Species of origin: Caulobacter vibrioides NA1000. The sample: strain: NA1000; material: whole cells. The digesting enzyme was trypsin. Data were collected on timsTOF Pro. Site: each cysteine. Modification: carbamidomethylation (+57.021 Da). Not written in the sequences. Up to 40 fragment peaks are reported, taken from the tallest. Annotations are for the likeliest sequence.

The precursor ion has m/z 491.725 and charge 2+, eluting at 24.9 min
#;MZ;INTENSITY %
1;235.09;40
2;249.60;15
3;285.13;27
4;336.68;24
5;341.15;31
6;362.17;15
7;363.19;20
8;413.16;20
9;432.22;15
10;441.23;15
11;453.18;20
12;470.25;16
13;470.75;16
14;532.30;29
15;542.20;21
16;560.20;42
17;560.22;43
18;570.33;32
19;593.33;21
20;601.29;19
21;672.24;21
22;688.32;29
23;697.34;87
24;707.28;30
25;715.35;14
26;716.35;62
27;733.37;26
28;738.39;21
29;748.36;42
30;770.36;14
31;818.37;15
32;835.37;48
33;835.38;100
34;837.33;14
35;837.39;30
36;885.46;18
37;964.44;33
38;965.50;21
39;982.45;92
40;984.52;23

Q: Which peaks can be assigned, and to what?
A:
- 235.09: y2 +SE
- 560.22: y5 +HGM
- 707.28: y6 +F
- 835.37: y7 +K
- 748.36: b6
- 835.38: b7 +S
- 542.20: y5-H2O
- 818.37: b7-NH3
- 982.45: p
- 413.16: int(HGMS)
- 470.25: int(KFHG)

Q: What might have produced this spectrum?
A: FKFHGMSE
Probability correct: 99%

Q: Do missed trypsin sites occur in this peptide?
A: The enzyme failed to cut after K2, giving a count of 1.